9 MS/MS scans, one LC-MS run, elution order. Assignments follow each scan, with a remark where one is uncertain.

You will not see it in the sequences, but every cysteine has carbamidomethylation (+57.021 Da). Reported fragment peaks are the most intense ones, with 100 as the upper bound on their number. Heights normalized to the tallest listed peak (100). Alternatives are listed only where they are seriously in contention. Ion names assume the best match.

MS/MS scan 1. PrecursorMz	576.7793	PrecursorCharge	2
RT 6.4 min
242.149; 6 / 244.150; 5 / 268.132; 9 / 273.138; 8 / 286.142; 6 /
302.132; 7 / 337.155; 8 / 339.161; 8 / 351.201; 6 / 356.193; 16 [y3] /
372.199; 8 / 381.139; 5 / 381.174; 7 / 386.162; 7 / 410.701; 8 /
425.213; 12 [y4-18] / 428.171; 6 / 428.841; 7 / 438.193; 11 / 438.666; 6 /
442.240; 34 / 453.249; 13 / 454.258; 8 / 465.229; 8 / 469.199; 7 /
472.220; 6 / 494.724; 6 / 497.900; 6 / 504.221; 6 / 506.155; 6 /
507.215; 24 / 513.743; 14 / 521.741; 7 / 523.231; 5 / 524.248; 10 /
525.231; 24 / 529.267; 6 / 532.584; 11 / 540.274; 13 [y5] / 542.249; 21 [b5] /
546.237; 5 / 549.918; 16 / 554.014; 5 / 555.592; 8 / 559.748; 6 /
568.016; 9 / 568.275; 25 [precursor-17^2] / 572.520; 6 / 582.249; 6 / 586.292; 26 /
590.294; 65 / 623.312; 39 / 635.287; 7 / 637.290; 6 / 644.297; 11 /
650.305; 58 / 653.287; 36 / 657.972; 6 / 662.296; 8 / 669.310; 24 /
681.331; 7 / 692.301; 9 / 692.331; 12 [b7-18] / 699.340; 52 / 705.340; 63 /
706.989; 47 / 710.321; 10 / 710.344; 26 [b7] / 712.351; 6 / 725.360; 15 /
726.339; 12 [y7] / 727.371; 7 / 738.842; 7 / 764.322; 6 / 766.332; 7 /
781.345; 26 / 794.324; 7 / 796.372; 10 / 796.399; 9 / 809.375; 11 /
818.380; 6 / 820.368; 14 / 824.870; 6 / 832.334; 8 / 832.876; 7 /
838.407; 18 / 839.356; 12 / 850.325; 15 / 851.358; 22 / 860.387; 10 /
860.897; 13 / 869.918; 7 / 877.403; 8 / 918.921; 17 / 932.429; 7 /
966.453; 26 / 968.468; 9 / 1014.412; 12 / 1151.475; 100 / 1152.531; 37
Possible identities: {"IEPSDAPSLSH": "40%"}

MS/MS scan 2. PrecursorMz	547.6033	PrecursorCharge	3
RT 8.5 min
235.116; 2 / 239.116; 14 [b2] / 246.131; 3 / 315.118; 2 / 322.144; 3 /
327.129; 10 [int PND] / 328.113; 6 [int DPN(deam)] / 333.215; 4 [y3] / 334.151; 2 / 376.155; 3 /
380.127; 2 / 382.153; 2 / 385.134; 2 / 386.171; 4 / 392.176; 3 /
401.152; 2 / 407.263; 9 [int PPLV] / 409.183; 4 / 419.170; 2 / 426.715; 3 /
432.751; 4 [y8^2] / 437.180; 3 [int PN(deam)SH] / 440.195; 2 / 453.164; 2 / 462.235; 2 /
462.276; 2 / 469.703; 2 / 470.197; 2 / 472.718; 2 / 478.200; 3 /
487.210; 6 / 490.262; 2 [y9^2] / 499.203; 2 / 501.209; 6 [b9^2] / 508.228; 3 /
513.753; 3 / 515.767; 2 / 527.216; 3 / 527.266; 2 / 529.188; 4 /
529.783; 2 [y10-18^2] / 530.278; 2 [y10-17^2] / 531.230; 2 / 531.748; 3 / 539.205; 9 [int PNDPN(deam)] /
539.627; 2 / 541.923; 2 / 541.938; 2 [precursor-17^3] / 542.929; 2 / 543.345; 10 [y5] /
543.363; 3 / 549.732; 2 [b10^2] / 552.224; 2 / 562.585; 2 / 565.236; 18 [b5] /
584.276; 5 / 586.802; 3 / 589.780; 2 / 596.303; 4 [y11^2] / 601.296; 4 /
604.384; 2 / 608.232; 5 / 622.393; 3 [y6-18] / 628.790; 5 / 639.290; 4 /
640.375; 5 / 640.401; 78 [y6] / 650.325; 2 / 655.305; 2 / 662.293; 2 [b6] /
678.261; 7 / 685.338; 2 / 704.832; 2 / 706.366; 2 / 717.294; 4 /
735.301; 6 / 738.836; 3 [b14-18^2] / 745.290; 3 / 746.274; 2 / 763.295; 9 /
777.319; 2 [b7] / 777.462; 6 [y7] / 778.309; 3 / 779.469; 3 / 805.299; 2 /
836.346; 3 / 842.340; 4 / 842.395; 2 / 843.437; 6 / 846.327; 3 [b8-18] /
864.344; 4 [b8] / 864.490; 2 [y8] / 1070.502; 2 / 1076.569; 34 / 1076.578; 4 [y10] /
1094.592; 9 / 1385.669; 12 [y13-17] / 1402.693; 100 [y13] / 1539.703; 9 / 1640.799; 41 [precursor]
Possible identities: {"THPNDPN(deam)SHPPLVSK": "99%"}
Share of listed intensity explained: 59% | Source protein: Uncharacterized protein (Amuc_1099, B2UR40) | Stretches of unproven order: T1-H2, P3-N4, P11-L12, V13-K15

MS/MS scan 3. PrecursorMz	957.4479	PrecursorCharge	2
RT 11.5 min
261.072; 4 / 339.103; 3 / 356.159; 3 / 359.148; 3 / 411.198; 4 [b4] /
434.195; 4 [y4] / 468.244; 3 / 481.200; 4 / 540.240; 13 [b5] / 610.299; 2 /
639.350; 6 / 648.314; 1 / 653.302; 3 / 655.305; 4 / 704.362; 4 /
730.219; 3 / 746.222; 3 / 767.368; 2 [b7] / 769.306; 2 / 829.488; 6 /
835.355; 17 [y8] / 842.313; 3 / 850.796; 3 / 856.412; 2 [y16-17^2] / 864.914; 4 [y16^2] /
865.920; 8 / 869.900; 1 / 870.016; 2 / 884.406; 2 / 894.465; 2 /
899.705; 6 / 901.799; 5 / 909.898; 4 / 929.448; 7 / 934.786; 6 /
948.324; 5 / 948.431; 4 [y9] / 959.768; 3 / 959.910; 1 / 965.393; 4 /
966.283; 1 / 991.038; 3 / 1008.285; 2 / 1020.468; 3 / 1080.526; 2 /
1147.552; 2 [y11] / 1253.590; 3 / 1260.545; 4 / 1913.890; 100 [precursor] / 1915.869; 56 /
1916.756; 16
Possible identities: {"NAPQEINQAIN(deam)QSASDGR": "70%", "NAPQEINQAINQ(deam)SASDGR": "10%"}
The site of the modification is ambiguous.
Source protein: Uncharacterized protein (Amuc_1599, B2ULN2)

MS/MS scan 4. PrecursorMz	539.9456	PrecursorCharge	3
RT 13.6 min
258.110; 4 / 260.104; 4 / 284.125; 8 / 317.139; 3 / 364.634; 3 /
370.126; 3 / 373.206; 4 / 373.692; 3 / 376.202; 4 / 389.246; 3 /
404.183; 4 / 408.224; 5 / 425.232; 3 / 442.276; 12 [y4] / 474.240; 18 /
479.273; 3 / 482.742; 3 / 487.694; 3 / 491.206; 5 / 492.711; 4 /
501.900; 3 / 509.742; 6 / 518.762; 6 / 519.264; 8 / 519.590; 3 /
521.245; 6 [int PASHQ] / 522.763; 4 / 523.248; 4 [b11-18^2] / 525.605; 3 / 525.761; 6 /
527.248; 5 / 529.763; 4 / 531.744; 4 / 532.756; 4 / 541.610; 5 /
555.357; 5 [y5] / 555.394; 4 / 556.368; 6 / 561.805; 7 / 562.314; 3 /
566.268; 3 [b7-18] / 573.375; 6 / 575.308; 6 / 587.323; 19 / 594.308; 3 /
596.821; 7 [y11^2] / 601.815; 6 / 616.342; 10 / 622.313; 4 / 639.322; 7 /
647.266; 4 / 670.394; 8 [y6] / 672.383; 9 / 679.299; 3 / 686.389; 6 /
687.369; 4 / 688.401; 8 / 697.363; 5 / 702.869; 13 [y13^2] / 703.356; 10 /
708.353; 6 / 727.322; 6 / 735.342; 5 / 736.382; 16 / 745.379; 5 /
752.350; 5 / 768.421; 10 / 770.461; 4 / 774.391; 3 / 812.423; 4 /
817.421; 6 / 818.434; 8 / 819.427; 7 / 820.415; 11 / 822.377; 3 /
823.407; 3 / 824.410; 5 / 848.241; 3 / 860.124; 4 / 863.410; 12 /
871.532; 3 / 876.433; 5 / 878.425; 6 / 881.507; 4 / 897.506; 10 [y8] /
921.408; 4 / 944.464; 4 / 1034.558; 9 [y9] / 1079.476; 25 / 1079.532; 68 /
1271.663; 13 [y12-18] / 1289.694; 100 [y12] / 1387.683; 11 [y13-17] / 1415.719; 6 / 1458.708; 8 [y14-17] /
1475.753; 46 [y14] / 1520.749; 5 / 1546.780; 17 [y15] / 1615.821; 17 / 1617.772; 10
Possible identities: {"AAADPASHQVDIALT(-h2o)R": "65%", "AAADPASHQVD(-h2o)IALTR": "10%"}
The site of the modification is ambiguous.

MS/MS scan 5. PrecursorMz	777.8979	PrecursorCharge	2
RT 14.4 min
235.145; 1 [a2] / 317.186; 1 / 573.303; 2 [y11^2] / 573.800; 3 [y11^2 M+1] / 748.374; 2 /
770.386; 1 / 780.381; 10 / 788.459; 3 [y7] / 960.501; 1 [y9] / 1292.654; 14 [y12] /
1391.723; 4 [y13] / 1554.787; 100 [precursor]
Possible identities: {"YVFGQGDKETLAAR": "90%"}
Share of listed intensity explained: 90% | Source protein: Uncharacterized protein (Amuc_0533, B2UP01) | Peptide ends: one end was not made by the enzyme | Stretches of unproven order: G4-Q5, G6-D7, K8-R14

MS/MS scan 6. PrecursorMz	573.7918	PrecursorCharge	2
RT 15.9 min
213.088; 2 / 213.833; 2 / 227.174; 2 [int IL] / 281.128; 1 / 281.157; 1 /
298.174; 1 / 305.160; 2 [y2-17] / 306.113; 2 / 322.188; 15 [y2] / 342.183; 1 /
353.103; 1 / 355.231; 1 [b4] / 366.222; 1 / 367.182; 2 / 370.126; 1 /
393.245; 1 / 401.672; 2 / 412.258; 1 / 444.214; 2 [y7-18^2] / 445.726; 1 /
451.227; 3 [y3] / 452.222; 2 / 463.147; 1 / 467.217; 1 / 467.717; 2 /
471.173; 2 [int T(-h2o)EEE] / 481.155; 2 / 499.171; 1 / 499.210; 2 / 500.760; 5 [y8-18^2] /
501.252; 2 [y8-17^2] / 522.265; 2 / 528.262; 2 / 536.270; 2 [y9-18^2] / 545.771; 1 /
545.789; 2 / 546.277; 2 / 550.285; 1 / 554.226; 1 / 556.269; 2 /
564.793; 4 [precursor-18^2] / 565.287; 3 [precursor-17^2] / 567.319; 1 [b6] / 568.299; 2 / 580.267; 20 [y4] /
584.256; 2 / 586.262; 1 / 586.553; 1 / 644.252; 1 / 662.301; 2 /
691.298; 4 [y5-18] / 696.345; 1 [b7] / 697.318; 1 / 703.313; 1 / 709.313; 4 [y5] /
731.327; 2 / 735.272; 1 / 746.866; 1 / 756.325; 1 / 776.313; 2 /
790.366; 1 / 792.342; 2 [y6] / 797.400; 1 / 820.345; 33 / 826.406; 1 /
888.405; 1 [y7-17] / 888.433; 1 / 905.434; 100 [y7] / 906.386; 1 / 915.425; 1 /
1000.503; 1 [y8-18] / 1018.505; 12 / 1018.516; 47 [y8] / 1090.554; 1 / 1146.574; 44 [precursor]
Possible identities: {"GAILT(-h2o)EEEFR": "75%", "GAILTE(-h2o)EEFR": "15%"}
The site of the modification is ambiguous.
Source protein: DNA-directed RNA polymerase subunit beta' (rpoC, B2UQY1)

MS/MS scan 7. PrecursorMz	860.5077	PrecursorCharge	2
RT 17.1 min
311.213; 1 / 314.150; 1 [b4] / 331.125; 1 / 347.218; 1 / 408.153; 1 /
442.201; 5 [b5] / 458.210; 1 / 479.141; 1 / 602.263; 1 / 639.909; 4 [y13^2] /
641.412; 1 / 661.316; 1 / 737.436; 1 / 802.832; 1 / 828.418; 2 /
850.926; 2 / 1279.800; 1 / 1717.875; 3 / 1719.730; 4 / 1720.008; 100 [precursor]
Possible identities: {"AQGGQPAAAKPVLLGITK": "45%"}

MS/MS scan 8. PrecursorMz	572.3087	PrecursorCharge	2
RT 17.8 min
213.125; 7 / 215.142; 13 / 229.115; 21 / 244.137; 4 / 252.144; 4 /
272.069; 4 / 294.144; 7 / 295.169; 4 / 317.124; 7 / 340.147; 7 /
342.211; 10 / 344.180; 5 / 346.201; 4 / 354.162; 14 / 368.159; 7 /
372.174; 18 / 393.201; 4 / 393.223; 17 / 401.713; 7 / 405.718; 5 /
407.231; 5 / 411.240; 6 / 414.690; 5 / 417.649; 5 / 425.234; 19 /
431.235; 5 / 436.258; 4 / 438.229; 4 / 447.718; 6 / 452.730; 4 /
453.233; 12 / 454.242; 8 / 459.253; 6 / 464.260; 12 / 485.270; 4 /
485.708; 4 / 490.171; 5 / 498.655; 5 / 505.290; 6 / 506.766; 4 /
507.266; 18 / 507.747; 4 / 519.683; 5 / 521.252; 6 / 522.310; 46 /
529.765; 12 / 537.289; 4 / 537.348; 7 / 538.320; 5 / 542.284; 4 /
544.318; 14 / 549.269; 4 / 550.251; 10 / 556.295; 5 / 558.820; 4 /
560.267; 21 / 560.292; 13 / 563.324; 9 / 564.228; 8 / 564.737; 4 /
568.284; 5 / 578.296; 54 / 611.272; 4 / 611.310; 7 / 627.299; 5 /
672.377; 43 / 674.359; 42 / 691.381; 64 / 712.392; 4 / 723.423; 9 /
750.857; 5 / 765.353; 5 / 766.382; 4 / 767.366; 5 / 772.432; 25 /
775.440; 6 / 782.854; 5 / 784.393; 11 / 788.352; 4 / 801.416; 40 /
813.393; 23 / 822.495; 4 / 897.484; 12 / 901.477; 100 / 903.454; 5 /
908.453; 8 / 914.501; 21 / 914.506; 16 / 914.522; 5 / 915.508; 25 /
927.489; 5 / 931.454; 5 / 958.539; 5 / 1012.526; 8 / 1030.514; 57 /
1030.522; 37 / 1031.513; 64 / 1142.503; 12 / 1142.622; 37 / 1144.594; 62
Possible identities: unidentified

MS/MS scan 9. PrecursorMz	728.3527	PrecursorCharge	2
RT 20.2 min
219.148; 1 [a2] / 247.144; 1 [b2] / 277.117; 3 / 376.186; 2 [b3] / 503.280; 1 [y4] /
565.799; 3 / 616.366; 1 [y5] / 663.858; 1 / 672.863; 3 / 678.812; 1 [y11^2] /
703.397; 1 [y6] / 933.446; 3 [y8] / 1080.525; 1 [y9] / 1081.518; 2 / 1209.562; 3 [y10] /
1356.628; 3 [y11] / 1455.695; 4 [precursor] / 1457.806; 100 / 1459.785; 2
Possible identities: {"VFEFDDSLNLEK": "90%"}
Share of listed intensity explained: 18% | Source protein: 2,3-bisphosphoglycerate-dependent phosphoglycerate mutase (gpmA, B2UQ72) | Peptide ends: one end was not made by the enzyme | Stretches of unproven order: N9-K12

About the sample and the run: The sample analysed here came from Akkermansia muciniphila ATCC BAA-835. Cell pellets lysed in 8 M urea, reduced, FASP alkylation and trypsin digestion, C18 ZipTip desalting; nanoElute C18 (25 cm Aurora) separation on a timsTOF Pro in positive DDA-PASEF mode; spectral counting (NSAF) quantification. Sample details: strain: ATCC BAA-835; treatment: monoculture; medium: BHI base medium; material: cell pellet; time: 24 h. For digestion, trypsin was used. The instrument used was timsTOF Pro.